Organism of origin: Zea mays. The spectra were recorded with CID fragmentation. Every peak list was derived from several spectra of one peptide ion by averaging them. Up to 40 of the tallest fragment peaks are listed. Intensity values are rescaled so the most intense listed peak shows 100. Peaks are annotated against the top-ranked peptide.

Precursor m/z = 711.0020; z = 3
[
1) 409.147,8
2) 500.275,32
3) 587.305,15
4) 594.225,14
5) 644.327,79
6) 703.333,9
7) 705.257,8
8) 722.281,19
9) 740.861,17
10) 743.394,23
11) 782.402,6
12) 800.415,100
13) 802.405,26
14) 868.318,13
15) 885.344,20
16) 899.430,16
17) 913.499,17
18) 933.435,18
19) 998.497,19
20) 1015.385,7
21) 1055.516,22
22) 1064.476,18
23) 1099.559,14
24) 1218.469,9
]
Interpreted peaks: 500.28 is y4, 587.31 is y5, 644.33 is y6, 743.39 is y7, 800.42 is y8, 913.50 is y9, 1099.56 is y11, 409.15 is b3, 594.23 is b5, 722.28 is b6, 885.34 is b7, 1218.47 is b10, 782.40 is y8-H2O, 705.26 is b6-NH3, 868.32 is b7-NH3, 1015.39 is b8-NH3
Putative peptide: NYMNAQYFGEIGVGSPQQK 0.99
Modified residues: none
Formula: C94H139N25O30S
Calculated mass: 2129.9840 Da
Matched intensity: 73%
Backbone bonds with an ion: 11 of 18